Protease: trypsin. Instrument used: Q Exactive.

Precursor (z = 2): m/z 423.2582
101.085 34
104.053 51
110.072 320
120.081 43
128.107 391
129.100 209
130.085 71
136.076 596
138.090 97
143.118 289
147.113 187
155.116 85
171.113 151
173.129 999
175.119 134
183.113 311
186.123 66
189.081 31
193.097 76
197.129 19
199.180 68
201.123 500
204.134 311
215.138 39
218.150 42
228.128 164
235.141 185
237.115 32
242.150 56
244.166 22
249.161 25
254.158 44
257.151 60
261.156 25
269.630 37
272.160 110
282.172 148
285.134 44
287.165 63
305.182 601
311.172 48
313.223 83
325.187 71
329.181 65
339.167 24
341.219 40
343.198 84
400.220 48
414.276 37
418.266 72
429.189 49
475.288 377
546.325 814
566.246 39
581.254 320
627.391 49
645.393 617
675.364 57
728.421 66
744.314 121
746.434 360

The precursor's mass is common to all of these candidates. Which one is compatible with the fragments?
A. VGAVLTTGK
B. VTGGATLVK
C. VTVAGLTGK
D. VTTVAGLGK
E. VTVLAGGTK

Final answer: C, VTVAGLTGK. Counting the matched b and y ions gives 4 for A, 4 for B, 8 for C, 5 for D and 6 for E.

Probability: 0.99
Annotation: 130.085 y1-NH3+ | 143.118 internal VA-CO | 147.113 y1+ | 171.113 internal VA | 173.129 a2+ | 183.113 b2-H2O+ | 186.123 y2-H2O+ | 197.129 internal LT-H2O | 201.123 b2+ | 204.134 y2+ | 215.138 internal LT | 242.150 internal AGL | 272.160 internal TVA | 305.182 y3+ | 329.181 internal TVAG | 341.219 internal VAGL | 343.198 internal AGLT | 418.266 y4+ | 475.288 y5+ | 546.325 y6+ | 645.393 y7+